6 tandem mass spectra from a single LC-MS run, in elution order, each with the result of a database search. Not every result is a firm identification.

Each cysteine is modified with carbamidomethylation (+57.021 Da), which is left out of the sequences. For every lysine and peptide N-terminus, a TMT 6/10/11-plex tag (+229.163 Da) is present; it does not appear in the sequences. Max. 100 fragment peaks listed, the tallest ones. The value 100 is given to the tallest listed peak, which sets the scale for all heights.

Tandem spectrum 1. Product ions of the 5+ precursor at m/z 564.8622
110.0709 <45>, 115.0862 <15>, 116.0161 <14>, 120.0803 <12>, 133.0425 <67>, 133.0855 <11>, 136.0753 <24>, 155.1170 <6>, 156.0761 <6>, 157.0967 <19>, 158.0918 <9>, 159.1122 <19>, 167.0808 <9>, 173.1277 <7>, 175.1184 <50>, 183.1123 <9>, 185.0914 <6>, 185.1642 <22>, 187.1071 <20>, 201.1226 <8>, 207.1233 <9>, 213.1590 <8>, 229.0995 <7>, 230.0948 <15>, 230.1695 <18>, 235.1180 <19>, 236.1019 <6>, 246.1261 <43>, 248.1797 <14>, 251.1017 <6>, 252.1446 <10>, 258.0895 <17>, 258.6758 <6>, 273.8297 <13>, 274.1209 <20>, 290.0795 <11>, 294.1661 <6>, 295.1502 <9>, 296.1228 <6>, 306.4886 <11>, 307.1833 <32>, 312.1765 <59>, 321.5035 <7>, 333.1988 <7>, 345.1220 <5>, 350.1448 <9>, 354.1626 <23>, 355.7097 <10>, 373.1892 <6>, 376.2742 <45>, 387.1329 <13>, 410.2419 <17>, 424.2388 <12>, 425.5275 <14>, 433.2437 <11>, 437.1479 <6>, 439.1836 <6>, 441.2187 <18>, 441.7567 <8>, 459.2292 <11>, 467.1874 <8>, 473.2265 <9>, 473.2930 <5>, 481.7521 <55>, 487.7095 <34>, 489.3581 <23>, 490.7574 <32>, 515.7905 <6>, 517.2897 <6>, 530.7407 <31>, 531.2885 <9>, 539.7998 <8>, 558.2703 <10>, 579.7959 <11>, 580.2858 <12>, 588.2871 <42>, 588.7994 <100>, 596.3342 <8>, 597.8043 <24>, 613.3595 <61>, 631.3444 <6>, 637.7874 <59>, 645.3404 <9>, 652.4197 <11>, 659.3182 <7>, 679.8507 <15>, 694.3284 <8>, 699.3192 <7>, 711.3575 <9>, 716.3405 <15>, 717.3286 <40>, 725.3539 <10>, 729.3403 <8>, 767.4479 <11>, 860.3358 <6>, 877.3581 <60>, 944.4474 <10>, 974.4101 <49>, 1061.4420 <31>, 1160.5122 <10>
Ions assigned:
* 175.1184 = y1+
* 312.1765 = y2+
* 441.2187 = y3+
* 588.2871 = y4+
* 717.3286 = y5+
* 877.3581 = y6+
* 439.1836 = y6++
* 974.4101 = y7+
* 487.7095 = y7++
* 1061.4420 = y8+
* 1160.5122 = y9+
* 473.2265 = b6++
* 530.7407 = b7++
* 354.1626 = b7+++
* 637.7874 = b9++
* 425.5275 = b9+++
* 694.3284 = b10++
* 158.0918 = y1-NH3+
* 294.1661 = y2-H2O+
* 295.1502 = y2-NH3+
* 699.3192 = y5-H2O+
* 860.3358 = y6-NH3+
* 613.3595 = b4-H3PO4+
* 307.1833 = b4-H3PO4++
* 355.7097 = b5-H3PO4++
* 424.2388 = b6-H3PO4++
* 481.7521 = b7-H3PO4++
* 531.2885 = b8-H3PO4++
* 588.7994 = b9-H3PO4++
* 645.3404 = b10-H3PO4++
* 725.3539 = b11-H3PO4++
* 157.0967 = internal-SP-CO
* 159.1122 = internal-VS-CO
* 167.0808 = internal-SP-H2O
* 185.0914 = internal-SP
* 185.1642 = internal-LV-CO
* 187.1071 = internal-VS
* 207.1233 = internal-PH-CO
* 213.1590 = internal-LV
* 230.0948 = internal-PC-CO
* 235.1180 = internal-PH
* 246.1261 = internal-LC-CO
* 258.0895 = internal-PC
* 274.1209 = internal-LC
* 290.0795 = internal-CE
* 345.1220 = internal-SPC
* 350.1448 = internal-PHD
* 373.1892 = internal-CLV
* 387.1329 = internal-PCE
* 437.1479 = internal-CEF
* 467.1874 = internal-HDVD
* 110.0709 = immonium H
* 120.0803 = immonium F
* 133.0425 = immonium C(cam)
* 230.1695 = intact tag
Likeliest peptide: RSAS(+79.97)PHDVDLCLVSPCEFEHR (95%)
Backbone bonds with an ion: 13 of 20
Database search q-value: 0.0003

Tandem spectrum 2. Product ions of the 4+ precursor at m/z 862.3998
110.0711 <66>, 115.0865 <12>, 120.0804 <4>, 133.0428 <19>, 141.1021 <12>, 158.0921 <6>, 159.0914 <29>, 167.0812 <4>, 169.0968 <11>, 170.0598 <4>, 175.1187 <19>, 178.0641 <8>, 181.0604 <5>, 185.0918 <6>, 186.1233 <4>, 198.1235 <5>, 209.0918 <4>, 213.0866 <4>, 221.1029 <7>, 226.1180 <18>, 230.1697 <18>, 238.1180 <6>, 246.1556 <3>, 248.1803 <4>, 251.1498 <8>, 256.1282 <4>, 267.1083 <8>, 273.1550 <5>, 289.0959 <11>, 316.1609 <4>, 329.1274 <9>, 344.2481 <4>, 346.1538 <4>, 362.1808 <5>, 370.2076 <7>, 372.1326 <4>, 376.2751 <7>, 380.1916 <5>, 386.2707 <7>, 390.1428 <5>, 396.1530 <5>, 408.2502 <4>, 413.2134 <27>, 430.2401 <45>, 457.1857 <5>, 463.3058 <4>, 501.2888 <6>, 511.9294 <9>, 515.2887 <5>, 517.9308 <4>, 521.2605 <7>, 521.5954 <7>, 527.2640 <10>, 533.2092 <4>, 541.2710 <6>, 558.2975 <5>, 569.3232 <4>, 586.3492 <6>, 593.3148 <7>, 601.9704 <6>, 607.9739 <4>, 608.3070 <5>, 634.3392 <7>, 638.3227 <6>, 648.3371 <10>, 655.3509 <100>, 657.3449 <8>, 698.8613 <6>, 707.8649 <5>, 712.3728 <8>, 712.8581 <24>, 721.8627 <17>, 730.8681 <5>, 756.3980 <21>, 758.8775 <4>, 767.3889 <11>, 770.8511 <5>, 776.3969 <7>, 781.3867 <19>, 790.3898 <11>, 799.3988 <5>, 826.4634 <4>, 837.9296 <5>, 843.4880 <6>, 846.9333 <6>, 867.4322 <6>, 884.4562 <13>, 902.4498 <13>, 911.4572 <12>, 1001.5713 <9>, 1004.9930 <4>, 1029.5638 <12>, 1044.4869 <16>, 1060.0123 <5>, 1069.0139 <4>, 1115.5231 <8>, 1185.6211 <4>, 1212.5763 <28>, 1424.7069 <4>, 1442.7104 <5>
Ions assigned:
* 175.1187 = y1+
* 246.1556 = y2+
* 430.2401 = y4+
* 558.2975 = y5+
* 655.3509 = y6+
* 756.3980 = y7+
* 884.4562 = y8+
* 1044.4869 = y9+
* 1115.5231 = y10+
* 1212.5763 = y11+
* 386.2707 = b1+
* 586.3492 = b3+
* 843.4880 = b6+
* 1029.5638 = b7+
* 515.2887 = b7++
* 770.8511 = b11++
* 158.0921 = y1-NH3+
* 316.1609 = y3-NH3+
* 413.2134 = y4-NH3+
* 541.2710 = y5-NH3+
* 638.3227 = y6-NH3+
* 867.4322 = y8-NH3+
* 569.3232 = b3-NH3+
* 826.4634 = b6-NH3+
* 1185.6211 = b9-H3PO4+
* 593.3148 = b9-H3PO4++
* 657.3449 = b10-H3PO4++
* 1442.7104 = b11-H3PO4+
* 721.8627 = b11-H3PO4++
* 790.3898 = b12-H3PO4++
* 846.9333 = b13-H3PO4++
* 911.4572 = b14-H3PO4++
* 1069.0139 = b16-H3PO4++
* 1001.5713 = a7+
* 141.1021 = internal-PA-CO
* 167.0812 = internal-PS-H2O
* 169.0968 = internal-PA
* 185.0918 = internal-PS
* 198.1235 = internal-PQ-CO
* 226.1180 = internal-PQ
* 238.1180 = internal-PSA-H2O
* 251.1498 = internal-HL
* 256.1282 = internal-PSA
* 267.1083 = internal-EH
* 289.0959 = internal-CQ
* 329.1274 = internal-PAC
* 362.1808 = internal-EHL-H2O
* 372.1326 = internal-CQT-H2O
* 380.1916 = internal-EHL
* 390.1428 = internal-CQT
* 457.1857 = internal-PACQ
* 110.0711 = immonium H
* 133.0428 = immonium C(cam)
* 159.0914 = immonium W
* 230.1697 = intact tag
Likeliest peptide: RAELGSWS(+79.97)SQEHLEWEPACQTPQPSAR (55%) / RAELGSWSS(+79.97)QEHLEWEPACQTPQPSAR (45%)
The site of the modification is ambiguous.

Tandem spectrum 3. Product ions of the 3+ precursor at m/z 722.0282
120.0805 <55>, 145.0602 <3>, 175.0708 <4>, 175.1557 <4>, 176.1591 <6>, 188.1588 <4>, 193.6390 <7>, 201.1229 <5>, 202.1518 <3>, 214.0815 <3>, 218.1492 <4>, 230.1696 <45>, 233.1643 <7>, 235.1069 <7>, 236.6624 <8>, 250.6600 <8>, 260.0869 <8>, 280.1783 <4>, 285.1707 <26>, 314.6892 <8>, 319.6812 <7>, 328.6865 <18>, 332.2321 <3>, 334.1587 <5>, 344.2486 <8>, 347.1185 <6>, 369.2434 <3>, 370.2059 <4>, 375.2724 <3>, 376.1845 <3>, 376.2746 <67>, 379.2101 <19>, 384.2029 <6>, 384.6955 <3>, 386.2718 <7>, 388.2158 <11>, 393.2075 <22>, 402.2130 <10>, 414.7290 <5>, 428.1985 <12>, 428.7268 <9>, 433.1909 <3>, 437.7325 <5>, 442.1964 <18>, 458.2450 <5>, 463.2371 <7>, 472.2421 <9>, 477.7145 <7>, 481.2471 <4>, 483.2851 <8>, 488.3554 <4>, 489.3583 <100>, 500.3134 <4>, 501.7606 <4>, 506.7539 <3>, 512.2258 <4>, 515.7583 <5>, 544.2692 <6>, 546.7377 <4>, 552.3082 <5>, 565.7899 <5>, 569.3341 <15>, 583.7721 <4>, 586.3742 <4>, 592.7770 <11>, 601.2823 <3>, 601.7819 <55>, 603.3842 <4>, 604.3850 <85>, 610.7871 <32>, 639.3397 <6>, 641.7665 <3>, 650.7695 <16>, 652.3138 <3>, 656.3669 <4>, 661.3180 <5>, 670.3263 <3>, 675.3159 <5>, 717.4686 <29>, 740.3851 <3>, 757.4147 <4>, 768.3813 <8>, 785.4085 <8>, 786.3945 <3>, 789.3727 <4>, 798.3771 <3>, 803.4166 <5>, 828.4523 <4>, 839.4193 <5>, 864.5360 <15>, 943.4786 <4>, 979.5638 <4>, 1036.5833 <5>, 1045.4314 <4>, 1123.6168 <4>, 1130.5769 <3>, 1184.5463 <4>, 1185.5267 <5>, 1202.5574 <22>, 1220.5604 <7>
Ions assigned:
* 376.2746 = y1+
* 489.3583 = y2+
* 604.3850 = y3+
* 717.4686 = y4+
* 864.5360 = y5+
* 979.5638 = y6+
* 1036.5833 = y7+
* 1123.6168 = y8+
* 386.2718 = b1+
* 193.6390 = b1++
* 500.3134 = b2+
* 250.6600 = b2++
* 334.1587 = b3++
* 442.1964 = b5++
* 477.7145 = b6++
* 650.7695 = b10++
* 586.3742 = y3-H2O+
* 740.3851 = y12-H2O++
* 483.2851 = b2-NH3+
* 569.3341 = b3-H3PO4+
* 285.1707 = b3-H3PO4++
* 656.3669 = b4-H3PO4+
* 328.6865 = b4-H3PO4++
* 785.4085 = b5-H3PO4+
* 393.2075 = b5-H3PO4++
* 433.1909 = b5-H2O++
* 428.7268 = b6-H3PO4++
* 943.4786 = b7-H3PO4+
* 472.2421 = b7-H3PO4++
* 512.2258 = b7-H2O++
* 515.7583 = b8-H3PO4++
* 544.2692 = b9-H3PO4++
* 1202.5574 = b10-H3PO4+
* 601.7819 = b10-H3PO4++
* 641.7665 = b10-H2O++
* 675.3159 = b11-H3PO4++
* 789.3727 = b13-H3PO4++
* 145.0602 = internal-SG
* 175.0708 = internal-SS
* 260.0869 = internal-SGD
* 347.1185 = internal-SSGD
* 376.1845 = internal-DFL
* 120.0805 = immonium F
* 230.1696 = intact tag
Likeliest peptide: RNS(+79.97)SEASSGDFLDLK (99%)
Backbone bonds with an ion: 13 of 14

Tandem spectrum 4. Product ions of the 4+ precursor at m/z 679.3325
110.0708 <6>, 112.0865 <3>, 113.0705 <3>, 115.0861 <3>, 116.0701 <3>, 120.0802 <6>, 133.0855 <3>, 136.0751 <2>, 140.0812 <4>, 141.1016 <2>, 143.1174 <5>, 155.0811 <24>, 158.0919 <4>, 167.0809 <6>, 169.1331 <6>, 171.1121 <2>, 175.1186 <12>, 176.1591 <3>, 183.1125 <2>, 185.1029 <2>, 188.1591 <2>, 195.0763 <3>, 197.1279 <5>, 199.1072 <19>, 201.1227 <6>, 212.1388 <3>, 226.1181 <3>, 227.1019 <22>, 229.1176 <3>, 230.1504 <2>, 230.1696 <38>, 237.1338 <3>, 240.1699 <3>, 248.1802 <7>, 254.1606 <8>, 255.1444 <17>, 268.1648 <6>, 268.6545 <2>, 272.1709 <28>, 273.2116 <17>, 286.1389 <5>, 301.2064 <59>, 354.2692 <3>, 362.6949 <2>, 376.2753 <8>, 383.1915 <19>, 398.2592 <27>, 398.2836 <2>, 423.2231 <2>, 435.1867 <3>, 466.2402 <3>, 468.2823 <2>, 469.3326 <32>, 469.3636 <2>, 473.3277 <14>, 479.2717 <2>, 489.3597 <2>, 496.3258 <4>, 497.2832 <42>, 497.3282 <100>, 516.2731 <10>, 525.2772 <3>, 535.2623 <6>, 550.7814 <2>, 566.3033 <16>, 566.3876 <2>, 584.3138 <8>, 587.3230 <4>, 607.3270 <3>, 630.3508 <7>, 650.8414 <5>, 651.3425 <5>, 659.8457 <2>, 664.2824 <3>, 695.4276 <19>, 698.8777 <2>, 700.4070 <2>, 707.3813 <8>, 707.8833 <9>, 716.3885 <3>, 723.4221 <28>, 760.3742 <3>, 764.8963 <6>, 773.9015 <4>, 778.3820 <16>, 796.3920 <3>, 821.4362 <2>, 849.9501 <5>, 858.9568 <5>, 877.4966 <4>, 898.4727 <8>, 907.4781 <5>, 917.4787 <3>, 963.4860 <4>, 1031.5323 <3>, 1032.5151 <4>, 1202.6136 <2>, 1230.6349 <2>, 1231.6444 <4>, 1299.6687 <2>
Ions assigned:
* 175.1186 = y1+
* 272.1709 = y2+
* 497.2832 = y4+
* 664.2824 = y5+
* 301.2064 = b1+
* 398.2592 = b2+
* 497.3282 = b3+
* 723.4221 = b5+
* 877.4966 = b7+
* 158.0919 = y1-NH3+
* 254.1606 = y2-H2O+
* 255.1444 = y2-NH3+
* 479.2717 = y4-H2O+
* 566.3033 = y5-H3PO4+
* 778.3820 = y7-H3PO4+
* 1031.5323 = y9-H3PO4+
* 516.2731 = y9-H3PO4++
* 273.2116 = a1+
* 469.3326 = a3+
* 695.4276 = a5+
* 143.1174 = internal-GL-CO
* 155.0811 = internal-PG
* 169.1331 = internal-PV-CO
* 171.1121 = internal-GL
* 183.1125 = internal-LS-H2O
* 197.1279 = internal-PV
* 199.1072 = internal-PE-CO
* 201.1227 = internal-LS
* 226.1181 = internal-PQ
* 227.1019 = internal-PE
* 229.1176 = internal-LD
* 268.1648 = internal-PGL
* 286.1389 = internal-GLD
* 383.1915 = internal-PGLD
* 423.2231 = internal-PVPE
* 466.2402 = internal-PRPD
* 112.0865 = immonium R-NH3
* 230.1696 = intact tag
Likeliest peptide: APVPEPGLDLSLS(+79.97)PRPDS(+79.97)PQPR (50%) / APVPEPGLDLS(+79.97)LSPRPDS(+79.97)PQPR (35%) / APVPEPGLDLS(+79.97)LS(+79.97)PRPDSPQPR (15%)
The site of the modification is ambiguous.

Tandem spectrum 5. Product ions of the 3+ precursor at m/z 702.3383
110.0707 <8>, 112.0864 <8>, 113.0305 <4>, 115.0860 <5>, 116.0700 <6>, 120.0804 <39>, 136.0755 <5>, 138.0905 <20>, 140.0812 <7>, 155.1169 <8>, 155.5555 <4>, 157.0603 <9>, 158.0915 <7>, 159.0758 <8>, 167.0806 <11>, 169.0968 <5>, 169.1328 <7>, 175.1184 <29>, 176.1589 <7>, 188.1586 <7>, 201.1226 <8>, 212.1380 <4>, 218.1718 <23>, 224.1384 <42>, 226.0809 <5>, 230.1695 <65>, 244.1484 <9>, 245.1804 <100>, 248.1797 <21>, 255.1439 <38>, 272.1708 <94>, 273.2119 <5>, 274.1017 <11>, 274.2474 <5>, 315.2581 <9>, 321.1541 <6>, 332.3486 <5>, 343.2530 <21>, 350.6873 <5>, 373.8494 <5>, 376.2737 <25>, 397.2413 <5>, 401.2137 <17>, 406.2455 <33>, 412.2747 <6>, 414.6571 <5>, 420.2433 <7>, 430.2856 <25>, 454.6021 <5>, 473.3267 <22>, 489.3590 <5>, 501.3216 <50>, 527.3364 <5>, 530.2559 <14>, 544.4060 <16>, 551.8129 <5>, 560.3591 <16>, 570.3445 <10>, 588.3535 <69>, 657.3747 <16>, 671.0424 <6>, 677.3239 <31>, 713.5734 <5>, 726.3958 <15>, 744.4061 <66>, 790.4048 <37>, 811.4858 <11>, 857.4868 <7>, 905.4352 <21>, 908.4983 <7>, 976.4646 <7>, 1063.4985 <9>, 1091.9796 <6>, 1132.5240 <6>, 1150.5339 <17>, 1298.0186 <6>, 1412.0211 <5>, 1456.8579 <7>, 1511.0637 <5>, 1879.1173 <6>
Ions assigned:
* 175.1184 = y1+
* 272.1708 = y2+
* 401.2137 = y3+
* 530.2559 = y4+
* 677.3239 = y5+
* 790.4048 = y6+
* 905.4352 = y7+
* 976.4646 = y8+
* 1063.4985 = y9+
* 1150.5339 = y10+
* 343.2530 = b1+
* 430.2856 = b2+
* 501.3216 = b3+
* 588.3535 = b4+
* 158.0915 = y1-NH3+
* 255.1439 = y2-NH3+
* 1132.5240 = y10-H2O+
* 412.2747 = b2-H2O+
* 570.3445 = b4-H2O+
* 657.3747 = b5-H2O+
* 744.4061 = b6-H3PO4+
* 857.4868 = b7-H3PO4+
* 315.2581 = a1+
* 473.3267 = a3+
* 560.3591 = a4+
* 159.0758 = internal-SA
* 201.1226 = internal-IS
* 274.1017 = internal-SAD
* 112.0864 = immonium R-NH3
* 120.0804 = immonium F
* 230.1695 = intact tag
Likeliest peptide: LSASSS(+79.97)ISSADLFEEPR (50%) / LSASS(+79.97)SISSADLFEEPR (45%)
The site of the modification is ambiguous.

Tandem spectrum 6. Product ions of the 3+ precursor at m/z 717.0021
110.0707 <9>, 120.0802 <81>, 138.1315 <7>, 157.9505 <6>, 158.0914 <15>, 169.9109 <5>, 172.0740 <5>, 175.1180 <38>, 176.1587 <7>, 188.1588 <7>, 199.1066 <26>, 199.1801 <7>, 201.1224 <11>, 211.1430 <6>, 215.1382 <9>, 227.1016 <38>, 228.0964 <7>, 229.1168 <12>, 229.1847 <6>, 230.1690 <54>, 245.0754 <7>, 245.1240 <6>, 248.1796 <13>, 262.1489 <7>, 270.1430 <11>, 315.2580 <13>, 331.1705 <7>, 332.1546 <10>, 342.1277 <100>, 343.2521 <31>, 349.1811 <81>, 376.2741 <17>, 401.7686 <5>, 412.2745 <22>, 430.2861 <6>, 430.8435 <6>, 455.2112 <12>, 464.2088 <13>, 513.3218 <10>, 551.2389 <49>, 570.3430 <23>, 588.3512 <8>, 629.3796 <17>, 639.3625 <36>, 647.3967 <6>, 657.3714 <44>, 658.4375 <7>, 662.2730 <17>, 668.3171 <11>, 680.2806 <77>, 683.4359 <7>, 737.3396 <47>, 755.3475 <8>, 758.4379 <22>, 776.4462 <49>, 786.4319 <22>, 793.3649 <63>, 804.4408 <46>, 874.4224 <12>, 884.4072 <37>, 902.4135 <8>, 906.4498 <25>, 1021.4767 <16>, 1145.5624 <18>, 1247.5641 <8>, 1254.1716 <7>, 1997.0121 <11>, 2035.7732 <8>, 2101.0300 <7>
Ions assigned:
* 175.1180 = y1+
* 262.1489 = y2+
* 349.1811 = y3+
* 464.2088 = y4+
* 551.2389 = y5+
* 680.2806 = y6+
* 793.3649 = y7+
* 906.4498 = y8+
* 1021.4767 = y9+
* 1247.5641 = y11+
* 343.2521 = b1+
* 430.2861 = b2+
* 668.3171 = b4+
* 755.3475 = b5+
* 902.4135 = b6+
* 158.0914 = y1-NH3+
* 245.1240 = y2-NH3+
* 331.1705 = y3-H2O+
* 332.1546 = y3-NH3+
* 662.2730 = y6-H2O+
* 412.2745 = b2-H2O+
* 513.3218 = b3-H3PO4+
* 570.3430 = b4-H3PO4+
* 657.3714 = b5-H3PO4+
* 737.3396 = b5-H2O+
* 804.4408 = b6-H3PO4+
* 884.4072 = b6-H2O+
* 1145.5624 = b9-H3PO4+
* 315.2580 = a1+
* 874.4224 = a6+
* 199.1066 = internal-PE-CO
* 201.1224 = internal-DL-CO
* 227.1016 = internal-PE
* 229.1168 = internal-DL
* 245.0754 = internal-ED
* 342.1277 = internal-PED
* 455.2112 = internal-PEDL
* 120.0802 = immonium F
* 230.1690 = intact tag
Likeliest peptide: LST(+79.97)GSFPEDLLESDSSR (55%) / LS(+79.97)TGSFPEDLLESDSSR (40%)
The site of the modification is ambiguous.

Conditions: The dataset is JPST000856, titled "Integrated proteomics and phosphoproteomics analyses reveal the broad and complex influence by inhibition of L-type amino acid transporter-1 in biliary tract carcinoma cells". In terms of species, the sample is from Homo sapiens. Conditions of this sample: strain: KKU-100; material: biliary tract cancer cells; extract: IMAC phosphopeptide enrichment. Proteins were proteolysed with trypsin. Instrument | Q Exactive.